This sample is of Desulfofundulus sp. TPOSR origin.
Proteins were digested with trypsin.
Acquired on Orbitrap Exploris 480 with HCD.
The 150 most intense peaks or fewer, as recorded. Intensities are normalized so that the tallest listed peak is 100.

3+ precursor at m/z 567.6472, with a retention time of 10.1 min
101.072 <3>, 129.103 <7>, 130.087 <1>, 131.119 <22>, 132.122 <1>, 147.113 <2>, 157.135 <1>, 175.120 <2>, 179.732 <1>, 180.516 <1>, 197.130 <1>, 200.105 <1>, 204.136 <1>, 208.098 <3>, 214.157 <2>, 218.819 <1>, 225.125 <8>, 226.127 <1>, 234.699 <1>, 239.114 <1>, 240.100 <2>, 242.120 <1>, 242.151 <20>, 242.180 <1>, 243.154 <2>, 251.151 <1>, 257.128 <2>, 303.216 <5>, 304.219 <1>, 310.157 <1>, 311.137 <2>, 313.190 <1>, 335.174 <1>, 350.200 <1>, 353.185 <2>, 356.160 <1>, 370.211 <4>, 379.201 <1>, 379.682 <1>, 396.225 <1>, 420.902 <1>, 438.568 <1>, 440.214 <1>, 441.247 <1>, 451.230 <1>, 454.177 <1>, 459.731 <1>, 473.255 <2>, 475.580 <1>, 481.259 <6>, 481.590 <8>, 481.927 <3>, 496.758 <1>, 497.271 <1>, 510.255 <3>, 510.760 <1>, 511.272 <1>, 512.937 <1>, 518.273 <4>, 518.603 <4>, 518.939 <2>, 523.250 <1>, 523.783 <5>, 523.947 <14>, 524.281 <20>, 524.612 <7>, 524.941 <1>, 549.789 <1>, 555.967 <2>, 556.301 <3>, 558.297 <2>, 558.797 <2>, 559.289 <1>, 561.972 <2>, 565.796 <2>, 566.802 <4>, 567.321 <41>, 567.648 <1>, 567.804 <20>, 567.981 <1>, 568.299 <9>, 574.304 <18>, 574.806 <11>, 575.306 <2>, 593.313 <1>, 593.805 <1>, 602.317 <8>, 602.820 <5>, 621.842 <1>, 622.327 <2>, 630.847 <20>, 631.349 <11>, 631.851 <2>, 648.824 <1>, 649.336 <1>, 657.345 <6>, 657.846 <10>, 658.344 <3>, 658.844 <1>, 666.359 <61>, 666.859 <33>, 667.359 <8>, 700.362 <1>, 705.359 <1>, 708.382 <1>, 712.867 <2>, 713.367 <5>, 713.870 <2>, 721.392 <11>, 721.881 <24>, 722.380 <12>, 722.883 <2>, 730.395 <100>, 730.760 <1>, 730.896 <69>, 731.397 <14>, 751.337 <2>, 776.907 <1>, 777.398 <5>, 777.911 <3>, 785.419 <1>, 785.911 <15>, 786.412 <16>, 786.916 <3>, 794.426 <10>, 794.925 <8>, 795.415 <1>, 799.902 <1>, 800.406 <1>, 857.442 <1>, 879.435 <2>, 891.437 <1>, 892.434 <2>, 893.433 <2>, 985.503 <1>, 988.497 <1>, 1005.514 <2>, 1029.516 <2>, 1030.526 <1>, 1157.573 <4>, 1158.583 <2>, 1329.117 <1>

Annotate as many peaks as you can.
ion	m/z
y1 +K	147.113
y2 +R	303.216
y7^2+	473.255
y8^2+ +T	523.783
y9^2+ +T	574.304
y10^2+ +I	630.847
y11^2+ +A	666.359
y12^2+ +Q	730.395
y13^2+ +Q	794.426
b2 +LQ	242.151
b3 +Q	370.211
b4 +A	441.247
b13^2+	777.911
y1-H2O	129.103
y1-NH3	130.087
y6-NH3	857.442
y9-NH3^2+	565.796
y10-H2O^2+	621.842
y10-NH3^2+	622.327
y11-NH3^2+	657.846
y12-H2O^2+	721.392
y12-NH3^2+	721.881
y13-H2O^2+	785.419
y13-NH3^2+	785.911
b2-NH3	225.125
b3-NH3	353.185
a2	214.157
p-NH3^3+	561.972
p^3+	567.648
internal QA	200.105
internal QQ	257.128
internal QAI	313.190
imm(Q)	101.072
b2-NH3 isotope	226.127
b2 isotope	243.154
y2 isotope	304.219
p^3+ isotope	567.981
y9^2+ isotope	574.806
y9^2+ 2nd isotope	575.306
y10^2+ isotope	631.349
y10^2+ 2nd isotope	631.851
y11-NH3^2+ isotope	658.344
y11-NH3^2+ 2nd isotope	658.844
y11^2+ isotope	666.859
y11^2+ 2nd isotope	667.359
y12-NH3^2+ isotope	722.380
y12-NH3^2+ 2nd isotope	722.883
y12^2+ isotope	730.896
y12^2+ 2nd isotope	731.397
y13-NH3^2+ isotope	786.412
y13-NH3^2+ 2nd isotope	786.916
y13^2+ isotope	794.925

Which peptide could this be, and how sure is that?
LQQAITTAHRYN[+0.9840]RK
Estimated probability: 95%

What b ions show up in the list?
b2, b3, b4 and b13.

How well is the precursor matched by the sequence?
The calculated value is m/z 567.6445, and the resulting error is +4.7 ppm.

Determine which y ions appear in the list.
y1, y2, y7, y8, y9, y10, y11, y12 and y13.